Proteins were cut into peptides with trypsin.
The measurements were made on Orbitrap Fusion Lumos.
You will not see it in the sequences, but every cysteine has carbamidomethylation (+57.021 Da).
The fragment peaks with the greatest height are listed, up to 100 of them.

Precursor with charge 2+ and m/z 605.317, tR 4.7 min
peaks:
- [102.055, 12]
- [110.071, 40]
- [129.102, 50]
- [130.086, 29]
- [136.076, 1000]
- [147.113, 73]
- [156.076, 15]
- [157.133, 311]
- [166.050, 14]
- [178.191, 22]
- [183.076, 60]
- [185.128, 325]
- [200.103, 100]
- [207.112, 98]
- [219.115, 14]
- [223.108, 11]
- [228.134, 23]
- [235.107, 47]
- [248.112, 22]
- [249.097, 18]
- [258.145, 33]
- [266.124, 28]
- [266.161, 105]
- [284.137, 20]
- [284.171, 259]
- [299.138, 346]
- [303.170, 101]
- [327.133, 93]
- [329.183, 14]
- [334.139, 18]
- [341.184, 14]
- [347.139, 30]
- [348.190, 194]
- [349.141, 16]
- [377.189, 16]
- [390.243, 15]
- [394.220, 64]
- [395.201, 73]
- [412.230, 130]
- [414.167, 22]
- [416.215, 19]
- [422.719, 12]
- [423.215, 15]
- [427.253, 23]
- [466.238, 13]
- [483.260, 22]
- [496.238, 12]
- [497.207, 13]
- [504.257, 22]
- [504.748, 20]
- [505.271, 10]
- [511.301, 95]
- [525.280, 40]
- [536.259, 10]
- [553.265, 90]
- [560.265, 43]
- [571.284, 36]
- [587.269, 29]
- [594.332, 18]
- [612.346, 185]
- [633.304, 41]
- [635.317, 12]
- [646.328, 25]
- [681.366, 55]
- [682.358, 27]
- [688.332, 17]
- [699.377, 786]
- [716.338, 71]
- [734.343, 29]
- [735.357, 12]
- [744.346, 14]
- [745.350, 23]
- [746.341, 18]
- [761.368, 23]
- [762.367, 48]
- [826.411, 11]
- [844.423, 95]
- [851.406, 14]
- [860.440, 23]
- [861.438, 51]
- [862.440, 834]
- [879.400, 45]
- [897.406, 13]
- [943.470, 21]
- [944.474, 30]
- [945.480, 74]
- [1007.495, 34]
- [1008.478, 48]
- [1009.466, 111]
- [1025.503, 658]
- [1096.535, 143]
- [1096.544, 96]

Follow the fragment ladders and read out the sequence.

Neutral mass 1208.619 Da (precursor m/z 605.317, 2+).

y ladder (C-terminus first), start = water + proton (19.018):
y1 147.113: +128.095 = K
y2 284.171: +137.058 = H
y3 412.230: +128.059 = Q
y4 511.301: +99.071 = V
y5 612.346: +101.045 = T
y6 699.377: +87.031 = S
y7 862.440: +163.063 = Y
y8 1025.503: +163.063 = Y
y9 1096.544: +71.041 = A
Last y -> MH+ (whole peptide): 113.08 = L/I

b ladder from the N-terminus, baseline proton = 1.007:
b2 185.128: +184.121 = a gap (could be A + L/I, in either order)
b3 348.190: +163.062 = Y

The match is LAYYSTVQHK (calculated mass 1208.619 Da). The ladders do not distinguish L from I.

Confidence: 99%
Identified fragments:
imm H 110.071
y_1-18 129.102
y_1-17 130.086
imm Y 136.076
y_1 147.113
a_2 157.133
b_2 185.128
internal AY-28 207.112
internal VQ 228.134
internal AY 235.107
internal QH 266.124
y_2-18 266.161
y_2 284.171
internal YY-28 299.138
internal YY 327.133
internal TVQ 329.183
y_6-18(2+) 341.184
b_3 348.190
y_3-18 394.220
y_3-17 395.201
y_3 412.230
internal YYS 414.167
internal STVQ 416.215
y_7-18(2+) 422.719
y_7-17(2+) 423.215
internal TVQH 466.238
y_4 511.301
y_5-18 594.332
y_5 612.346
y_6-18 681.366
y_6-17 682.358
y_6 699.377
y_7-18 844.423
y_7 862.440
y_8-18 1007.495
y_8-17 1008.478
y_8 1025.503
y_9 1096.544
Likely co-fragmented peptide: AQM(+15.99)VQEDLEK (2+), giving b_2 200.103, b_3 347.139, y_5 633.304, y_6 761.368, y_7 860.440